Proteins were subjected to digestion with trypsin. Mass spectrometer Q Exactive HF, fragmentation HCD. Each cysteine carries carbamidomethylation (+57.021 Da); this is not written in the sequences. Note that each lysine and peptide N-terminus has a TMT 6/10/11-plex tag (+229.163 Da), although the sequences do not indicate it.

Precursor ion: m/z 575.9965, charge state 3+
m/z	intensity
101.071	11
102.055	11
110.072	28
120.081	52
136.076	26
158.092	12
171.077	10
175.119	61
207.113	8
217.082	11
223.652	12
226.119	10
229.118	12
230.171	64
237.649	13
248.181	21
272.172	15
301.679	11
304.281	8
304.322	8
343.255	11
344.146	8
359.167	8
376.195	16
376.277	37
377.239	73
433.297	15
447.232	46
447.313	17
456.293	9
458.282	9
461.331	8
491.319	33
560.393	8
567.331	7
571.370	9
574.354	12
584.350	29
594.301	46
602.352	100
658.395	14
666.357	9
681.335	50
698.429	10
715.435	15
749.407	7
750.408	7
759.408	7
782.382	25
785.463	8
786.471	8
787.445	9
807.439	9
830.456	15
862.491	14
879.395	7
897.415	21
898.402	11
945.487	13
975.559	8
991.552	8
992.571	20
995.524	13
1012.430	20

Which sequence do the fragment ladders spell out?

The precursor ion at m/z 575.9965 carries charge 3+, so its neutral mass is 1724.968 Da.

y ladder, starting at 19.018 for water plus a proton, read from the C-terminus:
y1 175.119: +156.101 = R
y2 272.172: +97.053 = P
y4 456.293: +184.121 = maybe A + L/I; order not shown
y5 584.350: +128.057 = Q
What remains between the final y ion and the whole peptide (MH+)? 1141.62 = a stretch of undetermined residues

The b ladder begins at 1.007 (a proton) and is read from the N-terminus:
b1 343.255: +342.248 = L/I with the terminal +229.16
b2 458.282: +115.027 = D
b3 571.370: +113.088 = L/I
b4 658.395: +87.025 = S
b5 787.445: +129.050 = E

Across the two ladders, b 787.445 to the complement of y 584.350: 355.19 = a stretch of undetermined residues

Together the steps give LDLSE[gap 355.19]Q[gap 184.121]PR, with each open stretch written as its mass. L stands for leucine or isoleucine, which have the same mass.

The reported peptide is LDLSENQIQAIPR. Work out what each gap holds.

355.19 = NQI (calculated 355.186)
184.121 = AI (calculated 184.121)
Its calculated mass is 1724.962 Da, and the precursor gives 1724.968.

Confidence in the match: 0.99
Labelled peaks:
230.171	intact tag
175.119	y1
584.350	y5
272.172	y2
658.395	b4
158.092	y1-NH3
102.055	immonium E
101.071	immonium Q
343.255	b1
456.293	y4
787.445	b5
571.370	b3
458.282	b2
567.331	y5-NH3
Probably mixed in: FPQLDDTSFANSR [z=3] - y3 376.195, y4 447.232, y5 594.301, b3 602.352, y6 681.335, b4 715.435, y7 782.382, b6 945.487, y9 1012.430